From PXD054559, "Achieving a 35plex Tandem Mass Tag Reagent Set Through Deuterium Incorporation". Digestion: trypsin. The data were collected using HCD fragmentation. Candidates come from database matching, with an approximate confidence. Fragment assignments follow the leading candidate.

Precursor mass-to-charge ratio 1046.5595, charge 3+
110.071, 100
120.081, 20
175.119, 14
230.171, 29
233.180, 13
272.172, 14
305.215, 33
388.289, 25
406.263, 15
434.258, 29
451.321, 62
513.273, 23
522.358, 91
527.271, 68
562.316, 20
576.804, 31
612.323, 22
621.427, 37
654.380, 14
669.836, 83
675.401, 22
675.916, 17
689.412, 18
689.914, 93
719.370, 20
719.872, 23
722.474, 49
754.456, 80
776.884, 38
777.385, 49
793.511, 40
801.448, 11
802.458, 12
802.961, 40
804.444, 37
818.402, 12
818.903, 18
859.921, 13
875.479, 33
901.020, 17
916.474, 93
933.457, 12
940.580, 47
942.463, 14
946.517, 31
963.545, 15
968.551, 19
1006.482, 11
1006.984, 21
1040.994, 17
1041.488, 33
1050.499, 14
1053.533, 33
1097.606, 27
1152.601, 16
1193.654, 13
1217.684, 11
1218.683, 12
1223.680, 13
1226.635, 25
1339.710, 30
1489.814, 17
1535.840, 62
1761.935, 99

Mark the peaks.
110.071 [H immonium], 120.081 [F immonium], 305.215 [intact tag], 406.263 [b1], 451.321 [y1], 522.358 [y2], 527.271 [b6++], 576.804 [b7++], 612.323 [b8++], 621.427 [y3], 654.380 [b3], 669.836 [b9++], 719.370 [b10++], 719.872 [b10++ M+1], 722.474 [y4], 776.884 [b11++], 777.385 [b11++ M+1], 793.511 [y5], 801.448 [b4], 818.402 [b12-H2O++], 818.903 [b12-H2O++ M+1], 916.474 [b5], 933.457 [b14-NH3++], 940.580 [y6], 1006.482 [b15++], 1006.984 [b15++ M+1], 1040.994 [b16-H2O++], 1041.488 [b16-NH3++], 1053.533 [b6], 1152.601 [b7]

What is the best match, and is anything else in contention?
(+304.21)-TFTFDHVADVDTTQESVFATVAK(+304.21) (0.90)

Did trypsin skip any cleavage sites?
The peptide contains none.